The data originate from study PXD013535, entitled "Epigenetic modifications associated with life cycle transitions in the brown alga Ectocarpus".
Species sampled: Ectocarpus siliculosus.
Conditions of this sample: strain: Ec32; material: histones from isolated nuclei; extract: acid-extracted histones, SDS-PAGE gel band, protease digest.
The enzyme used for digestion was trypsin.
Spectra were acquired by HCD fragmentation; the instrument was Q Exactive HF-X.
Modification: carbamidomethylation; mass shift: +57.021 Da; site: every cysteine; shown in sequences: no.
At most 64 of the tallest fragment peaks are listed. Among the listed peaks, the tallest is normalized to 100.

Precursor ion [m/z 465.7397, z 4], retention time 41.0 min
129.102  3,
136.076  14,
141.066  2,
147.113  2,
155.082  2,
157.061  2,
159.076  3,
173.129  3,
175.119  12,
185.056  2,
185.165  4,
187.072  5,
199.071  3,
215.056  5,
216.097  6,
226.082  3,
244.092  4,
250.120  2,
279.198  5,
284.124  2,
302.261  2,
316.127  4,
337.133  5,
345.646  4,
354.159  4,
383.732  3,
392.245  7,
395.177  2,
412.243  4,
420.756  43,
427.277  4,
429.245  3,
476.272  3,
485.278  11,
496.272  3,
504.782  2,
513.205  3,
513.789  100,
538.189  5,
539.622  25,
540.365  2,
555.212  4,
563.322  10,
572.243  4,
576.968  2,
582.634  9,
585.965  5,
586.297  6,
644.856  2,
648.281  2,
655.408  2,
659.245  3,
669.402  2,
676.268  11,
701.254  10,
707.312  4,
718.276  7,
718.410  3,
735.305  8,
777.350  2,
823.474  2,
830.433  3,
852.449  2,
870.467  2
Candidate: NEGRDYVGEGPEILRR, confident
Mods: none; Chemical formula: C78H126N26O27; Theoretical neutral mass: 1858.9286 Da; Error: +0.6 ppm; Intensity explained: 73%; Bond coverage: 10 of 15; Source protein: Ribulose bisphosphate carboxylase large chain (rbcL, D1J7D6); Position in protein: 435-450
Fragment annotation:
mz,ion
136.076,Imm-Y
155.082,internal GP
159.076,internal EG-CO
175.119,y1
187.072,internal EG
216.097,a2
226.082,b2-H2O
244.092,b2
279.198,y4^2
284.124,internal EGP
383.732,y6-NH3^2
392.245,y6^2
412.243,y7-NH3^2
420.756,y7^2
427.277,y3-NH3
476.272,y8-H2O^2
485.278,y8^2
504.782,y9-H2O^2
513.789,y9^2
539.622,y14^3
540.365,y4-NH3
555.212,b5-NH3
563.322,y10^2
572.243,b5
582.634,y15^3
644.856,y11^2
669.402,y5-NH3
707.312,a6
718.276,b6-NH3
735.305,b6
823.474,y7-NH3